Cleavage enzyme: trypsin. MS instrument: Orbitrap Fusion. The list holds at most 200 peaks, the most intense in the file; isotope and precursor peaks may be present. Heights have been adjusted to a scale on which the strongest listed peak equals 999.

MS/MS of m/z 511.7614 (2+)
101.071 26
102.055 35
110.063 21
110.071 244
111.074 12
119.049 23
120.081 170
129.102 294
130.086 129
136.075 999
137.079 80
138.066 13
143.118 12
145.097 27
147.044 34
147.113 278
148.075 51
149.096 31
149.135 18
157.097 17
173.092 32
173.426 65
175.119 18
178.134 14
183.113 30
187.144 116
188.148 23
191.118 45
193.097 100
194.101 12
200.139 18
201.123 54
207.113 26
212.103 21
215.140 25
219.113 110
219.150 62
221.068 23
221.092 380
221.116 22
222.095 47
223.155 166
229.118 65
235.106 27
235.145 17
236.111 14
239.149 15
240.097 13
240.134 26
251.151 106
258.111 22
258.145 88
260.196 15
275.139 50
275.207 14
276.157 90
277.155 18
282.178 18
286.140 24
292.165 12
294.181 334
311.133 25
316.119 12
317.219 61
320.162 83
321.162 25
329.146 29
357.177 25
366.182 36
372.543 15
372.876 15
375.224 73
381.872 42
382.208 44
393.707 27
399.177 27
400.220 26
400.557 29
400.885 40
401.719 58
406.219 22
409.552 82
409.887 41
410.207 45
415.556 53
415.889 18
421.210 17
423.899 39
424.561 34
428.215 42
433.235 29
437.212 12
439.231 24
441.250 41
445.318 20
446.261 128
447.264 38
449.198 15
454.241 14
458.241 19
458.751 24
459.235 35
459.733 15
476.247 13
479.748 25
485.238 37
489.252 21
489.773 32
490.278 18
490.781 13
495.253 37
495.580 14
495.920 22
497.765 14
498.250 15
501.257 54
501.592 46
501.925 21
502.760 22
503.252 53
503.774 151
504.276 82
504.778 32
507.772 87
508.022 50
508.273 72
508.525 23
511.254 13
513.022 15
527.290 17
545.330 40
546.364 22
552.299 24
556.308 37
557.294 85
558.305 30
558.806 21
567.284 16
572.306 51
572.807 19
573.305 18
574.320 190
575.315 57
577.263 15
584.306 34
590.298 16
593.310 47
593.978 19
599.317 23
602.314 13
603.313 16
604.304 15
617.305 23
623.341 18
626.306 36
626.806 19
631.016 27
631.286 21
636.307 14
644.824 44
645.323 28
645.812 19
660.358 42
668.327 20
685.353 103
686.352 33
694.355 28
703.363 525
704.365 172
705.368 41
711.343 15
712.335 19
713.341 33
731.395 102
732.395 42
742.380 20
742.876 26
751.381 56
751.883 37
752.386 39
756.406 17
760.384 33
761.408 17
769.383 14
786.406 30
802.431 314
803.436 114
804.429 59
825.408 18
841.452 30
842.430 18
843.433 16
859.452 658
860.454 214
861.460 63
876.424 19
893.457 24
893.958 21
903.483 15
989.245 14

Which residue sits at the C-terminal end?
The residue is lysine (K).

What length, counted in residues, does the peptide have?
9 residues.

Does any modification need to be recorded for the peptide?
Nope.

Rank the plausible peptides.
YGVEQAVEK, 99%

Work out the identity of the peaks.
ion	m/z
y1	147.11
y2	276.16
y3	375.22
y4	446.26
y5	574.32
y6	703.36
y7	802.43
y7(2+)	401.72
y8	859.45
b2	221.09
b3	320.16
b5	577.26
y1-H2O	129.10
y1-NH3	130.09
y2-H2O	258.15
y5-H2O	556.31
y5-NH3	557.29
y6-H2O	685.35
y8-NH3	842.43
a2	193.10
a3	292.17
precursor-H2O(2+)	502.76
precursor-NH3(2+)	503.25
int(GV)	157.10
int(VE-CO)	201.12
int(VE)	229.12
int(EQ-H2O)	240.10
int(EQ)	258.11
int(GVE)	286.14
int(EQA-H2O)	311.13
int(EQA)	329.15
int(VEQ)	357.18
int(VEQA)	428.22
imm. Q	101.07
imm. E	102.06
imm. Y	136.08
imm. Y isotope	137.08
a2 isotope	194.10
b2 isotope	222.10
b3 isotope	321.16
y4 isotope	447.26
y6-H2O isotope	686.35
y6 isotope	704.37
y6 2nd isotope	705.37
y7 isotope	803.44
y8-NH3 isotope	843.43
y8 isotope	860.45
y8 2nd isotope	861.46

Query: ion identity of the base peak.
The ion observed at m/z 136.075 is imm. Y. It represents the immonium ion of tyrosine.

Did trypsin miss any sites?
No site was missed.

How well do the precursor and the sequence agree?
The calculated m/z is 511.7613, so the error is +0.2 ppm.